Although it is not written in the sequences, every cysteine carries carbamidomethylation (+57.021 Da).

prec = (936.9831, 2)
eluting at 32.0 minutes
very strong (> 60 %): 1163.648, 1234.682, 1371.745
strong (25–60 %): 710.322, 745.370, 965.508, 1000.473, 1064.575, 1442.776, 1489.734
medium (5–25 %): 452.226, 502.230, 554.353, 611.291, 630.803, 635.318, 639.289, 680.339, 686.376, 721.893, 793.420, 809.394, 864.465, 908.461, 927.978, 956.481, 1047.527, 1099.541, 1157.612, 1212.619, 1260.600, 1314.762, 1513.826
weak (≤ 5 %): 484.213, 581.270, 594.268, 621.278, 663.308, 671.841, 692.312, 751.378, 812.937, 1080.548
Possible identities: {"SGSQAAHAVVTAIVEGGYR": "firm"}
Modifications: none | Chemical formula: C80H129N25O27 | Intensity explained: 73% | Measured neutral mass: 1871.952 Da | Order not shown by the fragments: S1-Q4, G16-R19
Peak labels: 452.226 [y4], 484.213 [b6-H2O], 502.230 [b6], 581.270 [y5], 611.291 [a7], 621.278 [b7-H2O], 639.289 [b7], 663.308 [y6-NH3], 680.339 [y6], 686.376 [y13++], 692.312 [b8-H2O], 710.322 [b8], 721.893 [y14++], 793.420 [y7], 809.394 [b9], 812.937 [y16-NH3++], 864.465 [y8], 908.461 [b10], 927.978 [precursor-H2O++], 965.508 [y9], 1064.575 [y10], 1080.548 [b12], 1163.648 [y11], 1234.682 [y12], 1371.745 [y13], 1442.776 [y14], 1513.826 [y15]

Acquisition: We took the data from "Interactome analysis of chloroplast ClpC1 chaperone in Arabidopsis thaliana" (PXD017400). The analysed material came from Arabidopsis thaliana. Sample conditions: material: rosette leaf, StrepTactin affinity eluate. The proteins were cleaved with trypsin. The peptides were measured on Q Exactive.